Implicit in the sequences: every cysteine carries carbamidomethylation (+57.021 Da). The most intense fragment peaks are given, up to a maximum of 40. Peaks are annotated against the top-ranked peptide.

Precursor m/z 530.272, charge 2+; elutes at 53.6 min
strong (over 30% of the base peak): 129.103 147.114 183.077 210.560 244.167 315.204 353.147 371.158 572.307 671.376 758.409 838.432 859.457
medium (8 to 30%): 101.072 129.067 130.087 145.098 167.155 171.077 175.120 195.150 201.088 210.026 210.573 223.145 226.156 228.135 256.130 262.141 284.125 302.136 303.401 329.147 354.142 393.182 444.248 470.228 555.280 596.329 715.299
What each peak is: y1 +K (147.114), y2 +P (244.167), y3 +A (315.204), y4 +E (444.248), y5 +Q (572.307), y6 +V (671.376), y7 +S (758.409), y8 +T (859.457), b2 +(ac)-SA (201.088), b3 +T (302.136), y1-18 (129.103), y1-17 (130.087), y2-18 (226.156), y5-17 (555.280), b2-18 (183.077), b3-18 (284.125), b4-18 (371.158), b5-18 (470.228), VQ internal (228.135), QEA internal (329.147), Q immonium (101.072)
Peptide call: (ac)-SATSVQEAPK [0.99]
Elemental formula: C44H74N12O18
Calculated monoisotopic mass: 1058.5244 Da
Backbone bonds with an ion: 8 of 9
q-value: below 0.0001
Precursor neutral mass: 1058.529 Da
Residues the ladder does not order: S1-A2

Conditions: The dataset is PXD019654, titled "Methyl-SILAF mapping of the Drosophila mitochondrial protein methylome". The material is from Drosophila melanogaster. Peptides were generated by digestion with trypsin. Precursors were fragmented using HCD.